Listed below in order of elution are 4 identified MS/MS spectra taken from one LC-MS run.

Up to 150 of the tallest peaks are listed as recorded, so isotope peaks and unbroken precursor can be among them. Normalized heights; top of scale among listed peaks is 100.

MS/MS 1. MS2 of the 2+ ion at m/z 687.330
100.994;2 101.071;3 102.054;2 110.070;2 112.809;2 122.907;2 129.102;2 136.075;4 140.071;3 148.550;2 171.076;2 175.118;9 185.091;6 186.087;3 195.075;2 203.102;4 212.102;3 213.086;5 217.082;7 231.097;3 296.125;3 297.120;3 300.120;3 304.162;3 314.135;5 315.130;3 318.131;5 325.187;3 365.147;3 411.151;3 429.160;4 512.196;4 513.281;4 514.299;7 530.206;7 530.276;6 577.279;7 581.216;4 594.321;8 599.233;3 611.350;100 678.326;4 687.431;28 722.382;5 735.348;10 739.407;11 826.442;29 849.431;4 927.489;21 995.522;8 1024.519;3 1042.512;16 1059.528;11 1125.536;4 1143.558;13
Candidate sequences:
#1 ETTDTSQPPLER [0.99]
Formula: C56H92N16O24; Theoretical neutral mass: 1372.6470 Da; Explained intensity: 66%; Bonds covered: 9 of 11; Protein match: Uncharacterized protein (TGME49_245640, A0A125YPZ5); Order not shown by the fragments: E1-T2, P9-L10
Marked peaks:
ion	m/z
y1	175.118
y2	304.162
y4	514.299
y5	611.350
y6	739.407
y7	826.442
y8	927.489
y9	1042.512
y10	1143.558
b2	231.097
y5-NH3	594.321
y6-NH3	722.382
y9-H2O	1024.519
y10-H2O	1125.536
b2-H2O	213.086
b3-H2O	314.135
b4-H2O	429.160
b5-H2O	530.206
a1	102.054
a2	203.102
p-H2O²⁺	678.326
internal TD	217.082
internal TTD-H2O	300.120
internal TTD	318.131
immonium Q	101.071

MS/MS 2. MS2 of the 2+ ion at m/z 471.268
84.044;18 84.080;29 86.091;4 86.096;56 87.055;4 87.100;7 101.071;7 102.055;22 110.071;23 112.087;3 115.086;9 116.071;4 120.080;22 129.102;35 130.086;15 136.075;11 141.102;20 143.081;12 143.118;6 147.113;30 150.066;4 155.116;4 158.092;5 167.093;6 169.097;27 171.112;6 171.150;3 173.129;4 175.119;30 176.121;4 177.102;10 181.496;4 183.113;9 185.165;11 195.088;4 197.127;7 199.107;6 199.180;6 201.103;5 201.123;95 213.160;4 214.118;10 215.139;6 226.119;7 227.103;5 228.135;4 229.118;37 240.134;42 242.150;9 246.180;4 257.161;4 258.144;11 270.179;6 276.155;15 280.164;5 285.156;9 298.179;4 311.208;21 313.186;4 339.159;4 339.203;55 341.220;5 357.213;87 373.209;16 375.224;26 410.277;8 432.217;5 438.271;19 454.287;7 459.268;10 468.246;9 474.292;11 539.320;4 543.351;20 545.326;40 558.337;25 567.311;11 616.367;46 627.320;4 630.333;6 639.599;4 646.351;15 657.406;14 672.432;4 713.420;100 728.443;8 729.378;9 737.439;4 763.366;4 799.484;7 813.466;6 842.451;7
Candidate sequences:
#1 VEPAAVVEK [0.99]
Formula: C42H72N10O14; Theoretical neutral mass: 940.5229 Da; Explained intensity: 56%; Bonds covered: 7 of 8; Protein match: CRAL/TRIO domain-containing protein (TGME49_254390, S8FA84); Order not shown by the fragments: V1-E2
Marked peaks:
ion	m/z
y1	147.113
y2	276.155
y3	375.224
y4	474.292
y5	545.326
y6	616.367
y7	713.420
y7²⁺	357.213
b2	229.118
b5	468.246
b6	567.311
y1-H2O	129.102
y1-NH3	130.086
y2-H2O	258.144
a2	201.123
a3	298.179
a6	539.320
internal PAA	240.134
internal AAV	242.150
internal AVV	270.179
internal PAAV	339.203
internal AAVV	341.220
internal PAAVV	438.271
immonium E-H2O	84.044
immonium K-NH3	84.080
immonium E	102.055

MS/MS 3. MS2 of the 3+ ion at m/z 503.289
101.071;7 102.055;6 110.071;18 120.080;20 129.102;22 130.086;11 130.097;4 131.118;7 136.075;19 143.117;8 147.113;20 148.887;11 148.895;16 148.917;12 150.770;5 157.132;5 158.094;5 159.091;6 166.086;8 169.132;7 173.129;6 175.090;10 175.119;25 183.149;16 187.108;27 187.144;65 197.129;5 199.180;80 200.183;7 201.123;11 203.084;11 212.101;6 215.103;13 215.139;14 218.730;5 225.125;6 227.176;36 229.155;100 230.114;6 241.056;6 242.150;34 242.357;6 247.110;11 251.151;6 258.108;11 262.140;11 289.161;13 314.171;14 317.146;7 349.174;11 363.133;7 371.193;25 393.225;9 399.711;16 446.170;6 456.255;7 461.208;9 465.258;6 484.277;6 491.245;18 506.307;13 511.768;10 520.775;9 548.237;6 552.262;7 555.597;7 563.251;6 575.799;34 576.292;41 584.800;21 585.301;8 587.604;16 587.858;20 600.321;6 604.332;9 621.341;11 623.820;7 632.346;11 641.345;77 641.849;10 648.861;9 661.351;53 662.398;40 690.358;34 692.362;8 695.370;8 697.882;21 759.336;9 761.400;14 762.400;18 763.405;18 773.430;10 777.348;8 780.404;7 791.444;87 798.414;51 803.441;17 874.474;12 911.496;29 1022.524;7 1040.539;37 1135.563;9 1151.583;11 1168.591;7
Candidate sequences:
#1 LLLQELHGLAASDK [0.99]
Formula: C67H114N18O21; Theoretical neutral mass: 1506.8406 Da; Explained intensity: 46%; Bonds covered: 12 of 13; Protein match: Uncharacterized protein (TGME49_276890, A0A125YIQ5); Order not shown by the fragments: none
Marked peaks:
ion	m/z
y1	147.113
y2	262.140
y3	349.174
y3²⁺	175.090
y5	491.245
y6	604.332
y7	661.351
y8	798.414
y8²⁺	399.711
y9	911.496
y9²⁺	456.255
y10	1040.539
y10²⁺	520.775
y11	1168.591
y11²⁺	584.800
y12²⁺	641.345
y13²⁺	697.882
b2	227.176
y1-H2O	129.102
y1-NH3	130.086
y3-H2O²⁺	166.086
y8-H2O	780.404
y10-H2O	1022.524
y10-H2O²⁺	511.768
y11-NH3	1151.583
y11-H2O²⁺	575.799
y11-NH3²⁺	576.292
y12-H2O²⁺	632.346
a2	199.180
internal AAS	230.114
internal GLA	242.150
internal LQE	371.193
internal LLQE	484.277
immonium Q	101.071
immonium E	102.055
immonium H	110.071
a2+i	200.183
y11²⁺+i	585.301
y12²⁺+i	641.849

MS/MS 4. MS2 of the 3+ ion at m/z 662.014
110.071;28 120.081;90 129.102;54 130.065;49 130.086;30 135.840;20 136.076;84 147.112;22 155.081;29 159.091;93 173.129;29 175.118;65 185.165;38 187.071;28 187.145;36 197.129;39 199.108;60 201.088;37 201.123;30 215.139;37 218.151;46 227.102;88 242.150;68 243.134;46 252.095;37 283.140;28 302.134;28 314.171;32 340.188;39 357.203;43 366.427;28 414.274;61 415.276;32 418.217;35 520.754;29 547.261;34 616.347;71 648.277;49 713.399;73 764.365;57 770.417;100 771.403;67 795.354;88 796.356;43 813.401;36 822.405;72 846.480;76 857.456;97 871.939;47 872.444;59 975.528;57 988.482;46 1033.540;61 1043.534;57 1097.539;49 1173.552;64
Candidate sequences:
#1 QLTQATQVAWSGPPPGFAK [0.98]
Formula: C91H138N24O26; Theoretical neutral mass: 1983.0214 Da; Explained intensity: 39%; Bonds covered: 9 of 18; Protein match: Perforin-like protein PLP1 (PLP1, S8F8Y9); Order not shown by the fragments: Q1-L2, T3-Q7, V8-A9, P14-F17
Marked peaks:
ion	m/z
y1	147.112
y2	218.151
y6	616.347
y7	713.399
y7²⁺	357.203
y8	770.417
y9	857.456
y10	1043.534
y17²⁺	871.939
b2	242.150
b7	771.403
y1-H2O	129.102
y1-NH3	130.086
y2-NH3	201.123
y11-NH3	1097.539
immonium F	120.081
immonium W	159.091
y17²⁺+i	872.444

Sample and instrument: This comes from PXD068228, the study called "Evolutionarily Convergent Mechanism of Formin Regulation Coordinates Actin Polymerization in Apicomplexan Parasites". Organism(s): Toxoplasma gondii ME49. The sample: strain: ME49; extract: in-gel tryptic digest. Digest: trypsin. The data come from Orbitrap Eclipse.